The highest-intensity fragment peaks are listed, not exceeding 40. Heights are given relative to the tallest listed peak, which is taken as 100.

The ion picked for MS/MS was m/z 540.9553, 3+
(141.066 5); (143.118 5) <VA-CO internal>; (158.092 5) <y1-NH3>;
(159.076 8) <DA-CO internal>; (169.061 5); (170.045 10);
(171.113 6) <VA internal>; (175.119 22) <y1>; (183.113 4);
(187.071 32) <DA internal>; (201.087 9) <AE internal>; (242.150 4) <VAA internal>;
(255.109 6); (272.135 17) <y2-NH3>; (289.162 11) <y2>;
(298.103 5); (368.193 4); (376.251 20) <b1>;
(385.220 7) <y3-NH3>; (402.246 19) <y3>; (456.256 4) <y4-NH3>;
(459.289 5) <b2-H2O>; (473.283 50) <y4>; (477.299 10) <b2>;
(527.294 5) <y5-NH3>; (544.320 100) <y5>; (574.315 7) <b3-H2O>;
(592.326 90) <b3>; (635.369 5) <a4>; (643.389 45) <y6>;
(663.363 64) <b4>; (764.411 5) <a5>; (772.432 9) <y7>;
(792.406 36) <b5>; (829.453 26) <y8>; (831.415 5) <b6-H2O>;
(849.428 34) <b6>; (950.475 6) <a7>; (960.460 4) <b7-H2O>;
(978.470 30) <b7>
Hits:
1) [TMTpro]-ATDAEGEVAALNR (0.99)
Mass error: +0.1 ppm
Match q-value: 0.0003
Measured neutral mass: 1619.844 Da
Order taken from the database: none

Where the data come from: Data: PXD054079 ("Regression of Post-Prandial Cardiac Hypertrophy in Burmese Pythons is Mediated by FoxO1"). The sample under study is from Python bivittatus. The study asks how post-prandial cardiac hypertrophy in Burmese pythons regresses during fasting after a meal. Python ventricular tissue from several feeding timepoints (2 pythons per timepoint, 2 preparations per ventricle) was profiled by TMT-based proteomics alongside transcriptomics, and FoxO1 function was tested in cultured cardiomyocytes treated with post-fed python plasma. Sample conditions: material: heart ventricle tissue; mixed: pooled feeding timepoints (TMT multiplex). Peptides were generated by digestion with trypsin. Acquisition instrument: Q Exactive HF-X. Charge deconvolution was applied to those fragments whose charge was readable.